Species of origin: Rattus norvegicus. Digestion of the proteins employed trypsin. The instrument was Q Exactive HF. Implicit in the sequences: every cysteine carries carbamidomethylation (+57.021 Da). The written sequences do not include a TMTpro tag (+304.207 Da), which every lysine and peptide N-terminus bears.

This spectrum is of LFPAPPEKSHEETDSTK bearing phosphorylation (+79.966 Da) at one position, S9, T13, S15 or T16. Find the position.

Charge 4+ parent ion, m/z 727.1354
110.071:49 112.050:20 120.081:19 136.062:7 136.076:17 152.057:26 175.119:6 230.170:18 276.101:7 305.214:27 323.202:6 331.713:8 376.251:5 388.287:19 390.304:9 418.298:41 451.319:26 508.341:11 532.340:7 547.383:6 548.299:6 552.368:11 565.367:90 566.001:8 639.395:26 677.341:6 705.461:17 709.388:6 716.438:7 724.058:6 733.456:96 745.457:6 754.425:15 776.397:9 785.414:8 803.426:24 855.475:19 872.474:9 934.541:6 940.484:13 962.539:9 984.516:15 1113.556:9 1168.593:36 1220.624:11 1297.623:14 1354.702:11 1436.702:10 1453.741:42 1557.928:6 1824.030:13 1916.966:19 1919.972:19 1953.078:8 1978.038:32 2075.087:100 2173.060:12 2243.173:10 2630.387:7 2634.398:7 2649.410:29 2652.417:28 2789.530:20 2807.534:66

Answer: S9 (LFPAPPEKS[Phospho]HEETDSTK). The modification must be on S9, not on T13, to fit y5 at 855.475 and y6 at 984.516. The assignment to S9 agrees with y3 at 639.395, y5 at 855.475 and y6 at 984.516, while the assignment to S15 does not. Placement on S9 fits y3 at 639.395, y5 at 855.475 and y6 at 984.516; placement on T16 does not.

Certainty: firm, 99%
Ions assigned: 110.071 immonium H; 120.081 immonium F; 305.214 cleaved tag; 390.304 a1; 418.298 b1; 451.319 y1; 552.368 y2; 565.367 b2; 639.395 y3; 705.461 a4; 733.456 b4; 754.425 y4; 855.475 y5; 984.516 y6; 1113.556 y7; 1557.928 b9-H3PO4; 1824.030 b11-H3PO4; 1953.078 b12-H3PO4; 1978.038 y12-H3PO4; 2075.087 y13-H3PO4; 2173.060 y13; 2243.173 y15-H3PO4